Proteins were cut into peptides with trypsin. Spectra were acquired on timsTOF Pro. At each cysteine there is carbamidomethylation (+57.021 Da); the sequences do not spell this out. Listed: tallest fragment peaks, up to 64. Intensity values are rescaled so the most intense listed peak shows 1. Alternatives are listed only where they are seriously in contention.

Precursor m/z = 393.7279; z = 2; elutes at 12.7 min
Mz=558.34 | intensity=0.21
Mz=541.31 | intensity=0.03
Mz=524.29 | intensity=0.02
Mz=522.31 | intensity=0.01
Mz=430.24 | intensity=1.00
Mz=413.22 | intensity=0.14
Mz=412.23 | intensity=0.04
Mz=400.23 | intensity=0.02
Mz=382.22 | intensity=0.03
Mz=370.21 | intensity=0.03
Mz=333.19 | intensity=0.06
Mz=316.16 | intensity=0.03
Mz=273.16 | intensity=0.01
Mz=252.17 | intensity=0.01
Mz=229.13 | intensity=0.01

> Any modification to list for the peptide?
No.

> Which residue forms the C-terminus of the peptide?
It is arginine (R).

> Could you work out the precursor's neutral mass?
785.441 Da, obtained as 2 × (m/z − 1.00728).

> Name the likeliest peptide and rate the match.
1) DLKPSAR [almost certain]

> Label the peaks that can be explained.
* 229.13 = y2-NH3
* 316.16 = y3-NH3
* 333.19 = y3
* 412.23 = y4-H2O
* 413.22 = y4-NH3
* 430.24 = y4
* 541.31 = b5
* 558.34 = y5

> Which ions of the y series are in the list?
y3, y4 and y5.